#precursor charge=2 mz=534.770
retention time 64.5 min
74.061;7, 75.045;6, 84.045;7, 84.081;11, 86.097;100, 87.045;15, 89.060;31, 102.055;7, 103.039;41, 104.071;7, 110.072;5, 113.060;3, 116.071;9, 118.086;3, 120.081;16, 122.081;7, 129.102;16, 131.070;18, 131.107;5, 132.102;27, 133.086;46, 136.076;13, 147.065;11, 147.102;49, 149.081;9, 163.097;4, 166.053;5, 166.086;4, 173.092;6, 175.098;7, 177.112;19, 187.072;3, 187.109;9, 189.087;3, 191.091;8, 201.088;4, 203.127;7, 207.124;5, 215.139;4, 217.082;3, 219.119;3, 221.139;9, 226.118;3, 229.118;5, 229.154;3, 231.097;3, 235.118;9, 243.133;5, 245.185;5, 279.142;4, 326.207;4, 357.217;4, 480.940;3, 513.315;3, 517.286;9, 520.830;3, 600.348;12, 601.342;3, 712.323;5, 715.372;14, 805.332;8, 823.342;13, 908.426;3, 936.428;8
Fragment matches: 132.102 -> y1 +L, 357.217 -> y3 +PQ, 513.315 -> y4 +R, 600.348 -> y5 +S, 715.372 -> y6 +D, 712.323 -> b6, 243.133 -> y2-NH3, 84.045 -> a1, 86.097 -> immonium L/I, 102.055 -> immonium E
Peptide: [Gln->pyro-Glu]-QELDSRPQL, near certain
Modifications: cyclisation to pyroglutamate on the N-terminus
Theoretical neutral mass: 1067.5247 Da
Share of listed intensity explained: 26%
Bonds covered: 5 of 8
Neutral mass: 1067.525 Da

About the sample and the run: The sample was obtained from Homo sapiens. Recorded for this sample: strain: HMy2.C1R transfected with HLA-B*40:02; material: B lymphoblastoid cells; extract: HLA class I-bound peptides (W6/32 immunoaffinity, acid elution). Prep note: protease digestion skipped. Which instrument and fragmentation? Q Exactive and HCD.